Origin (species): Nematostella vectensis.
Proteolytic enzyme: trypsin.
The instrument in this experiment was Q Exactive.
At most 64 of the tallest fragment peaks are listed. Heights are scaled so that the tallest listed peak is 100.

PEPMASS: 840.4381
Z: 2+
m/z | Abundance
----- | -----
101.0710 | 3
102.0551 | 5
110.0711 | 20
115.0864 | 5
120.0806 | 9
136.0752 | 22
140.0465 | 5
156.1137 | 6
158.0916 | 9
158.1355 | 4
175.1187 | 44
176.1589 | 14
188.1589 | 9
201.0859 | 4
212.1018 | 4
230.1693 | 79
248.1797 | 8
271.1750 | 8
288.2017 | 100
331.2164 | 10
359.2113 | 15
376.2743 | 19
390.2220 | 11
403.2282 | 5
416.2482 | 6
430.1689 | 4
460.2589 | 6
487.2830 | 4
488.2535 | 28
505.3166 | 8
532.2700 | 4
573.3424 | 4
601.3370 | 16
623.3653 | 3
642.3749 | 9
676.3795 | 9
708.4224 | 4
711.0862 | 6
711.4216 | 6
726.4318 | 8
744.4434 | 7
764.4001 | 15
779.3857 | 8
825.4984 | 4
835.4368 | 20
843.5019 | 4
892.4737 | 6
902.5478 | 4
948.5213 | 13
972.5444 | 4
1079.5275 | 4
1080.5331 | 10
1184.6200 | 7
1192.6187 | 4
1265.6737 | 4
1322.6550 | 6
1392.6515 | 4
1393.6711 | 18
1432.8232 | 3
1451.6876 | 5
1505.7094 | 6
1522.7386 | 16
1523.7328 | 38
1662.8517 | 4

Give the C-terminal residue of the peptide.
R = arginine.

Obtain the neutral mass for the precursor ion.
The value is 1678.862 Da, the product of (m/z − 1.00728) and 2.

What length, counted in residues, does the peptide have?
12 amino acid residues.

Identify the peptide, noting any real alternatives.
(+229.16)-EEIYAIAEEDLR
Posterior probability: 0.99

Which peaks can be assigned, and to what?
mz,ion
288.20,y2
230.17,intact tag
175.12,y1
488.25,b2
136.08,Y immonium
835.44,b5
601.34,b3
359.21,b1
764.40,b4
948.52,b6
331.22,a1
158.09,y1-NH3
271.18,y2-NH3
460.26,a2
403.23,y3
102.06,E immonium
1079.53,y9
573.34,a3
1192.62,y10
532.27,y4
201.09,internal AE

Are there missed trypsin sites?
None were missed.

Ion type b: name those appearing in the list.
b1, b2, b3, b4, b5 and b6.

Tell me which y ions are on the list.
y1, y2, y3, y4, y9 and y10.

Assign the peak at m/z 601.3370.
Ion: b3. m/z: 601.3370. Corresponds to the first 3 residues (EEI), charge 1+.